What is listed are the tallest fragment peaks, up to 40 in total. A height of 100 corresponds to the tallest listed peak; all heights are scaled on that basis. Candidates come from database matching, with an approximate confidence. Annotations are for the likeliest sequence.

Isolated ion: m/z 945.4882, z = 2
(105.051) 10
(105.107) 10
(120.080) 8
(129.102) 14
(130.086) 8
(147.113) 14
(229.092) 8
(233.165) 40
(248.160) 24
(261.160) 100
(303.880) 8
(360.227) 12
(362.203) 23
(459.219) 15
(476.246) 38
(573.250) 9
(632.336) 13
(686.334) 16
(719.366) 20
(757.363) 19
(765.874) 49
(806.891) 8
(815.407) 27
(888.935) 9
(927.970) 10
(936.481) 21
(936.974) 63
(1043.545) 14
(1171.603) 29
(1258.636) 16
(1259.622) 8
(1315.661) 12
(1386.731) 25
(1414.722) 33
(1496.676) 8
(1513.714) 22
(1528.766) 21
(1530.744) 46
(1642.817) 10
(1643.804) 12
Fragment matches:
- 147.113: y1
- 248.160: y2
- 362.203: y3
- 476.246: y4
- 632.336: y6
- 719.366: y7
- 1530.744: y14
- 765.874: y14(2+)
- 815.407: y15(2+)
- 888.935: y16(2+)
- 261.160: b2
- 360.227: b3
- 1043.545: b9
- 1171.603: b10
- 1258.636: b11
- 1315.661: b12
- 1414.722: b13
- 1528.766: b14
- 1642.817: b15
- 129.102: y1-H2O
- 130.086: y1-NH3
- 459.219: y4-NH3
- 1513.714: y14-NH3
- 757.363: y14-NH3(2+)
- 806.891: y15-NH3(2+)
- 233.165: a2
- 1386.731: a13
- 936.481: prec-H2O(2+)
- 936.974: prec-NH3(2+)
- 229.092: internal-NN
- 120.080: F immonium
Peptide call: IFVPARNNMQSGVNNTK (confidence 99%)
Calculated mass: 1888.9578 Da | Organism: Homo sapiens | Stretches of unproven order: P4-M9

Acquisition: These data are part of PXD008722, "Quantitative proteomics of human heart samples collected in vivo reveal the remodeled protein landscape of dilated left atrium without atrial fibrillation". Sample: Homo sapiens. Sample details: material: right atrium biopsy; clinical group: mitral valve regurgitation; fraction: 6. Protease used: trypsin. Tandem mass spectra were obtained on Q Exactive by means of HCD fragmentation.